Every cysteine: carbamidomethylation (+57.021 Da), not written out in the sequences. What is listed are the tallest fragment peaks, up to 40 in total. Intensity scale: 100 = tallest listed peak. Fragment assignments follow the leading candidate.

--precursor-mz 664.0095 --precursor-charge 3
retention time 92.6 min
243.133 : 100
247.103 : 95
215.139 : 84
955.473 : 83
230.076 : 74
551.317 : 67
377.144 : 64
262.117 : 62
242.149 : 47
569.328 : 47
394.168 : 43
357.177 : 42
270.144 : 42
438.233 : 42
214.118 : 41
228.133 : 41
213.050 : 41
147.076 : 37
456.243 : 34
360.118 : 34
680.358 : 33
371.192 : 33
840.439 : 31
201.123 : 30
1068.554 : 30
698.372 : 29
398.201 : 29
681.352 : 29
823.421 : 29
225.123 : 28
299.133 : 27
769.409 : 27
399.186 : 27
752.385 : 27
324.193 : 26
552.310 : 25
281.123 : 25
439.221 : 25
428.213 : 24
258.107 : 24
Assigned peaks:
y(2): 247.103
y(3): 394.168
b(2): 243.133
b(4): 456.243
b(5): 569.328
b(6): 698.372
b(7): 769.409
b(8): 840.439
b(9): 955.473
b(10): 1068.554
y(2)-NH3: 230.076
y(3)-NH3: 377.144
b(2)-H2O: 225.123
b(3)-H2O: 324.193
b(4)-H2O: 438.233
b(4)-NH3: 439.221
b(5)-H2O: 551.317
b(5)-NH3: 552.310
b(6)-H2O: 680.358
b(6)-NH3: 681.352
b(7)-NH3: 752.385
b(8)-NH3: 823.421
a(2): 215.139
int. TV: 201.123
int. VN: 214.118
int. NL: 228.133
int. LQ: 242.149
int. AAD: 258.107
int. FN: 262.117
int. NLE: 357.177
int. AADI: 371.192
int. NLEA: 428.213
Top candidate: ELVNLEAADILQSTVFNN (confident, 99%)
Modified residues: none
Theoretical neutral mass: 1989.0055 Da
Mass error: +0.6 ppm
Intensity explained: 84%
Backbone bonds with an ion: 10 of 17
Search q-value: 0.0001
From protein: Rubisco expression protein (cbbX, A0A6B9XT36)
Residues: 273-290
Species: Phaeodactylum tricornutum

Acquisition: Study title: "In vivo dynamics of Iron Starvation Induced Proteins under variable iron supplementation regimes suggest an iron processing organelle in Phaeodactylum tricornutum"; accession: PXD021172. Organism(s): Phaeodactylum tricornutum. The sample: material: cells. Digest: trypsin. Acquired on Q Exactive Plus.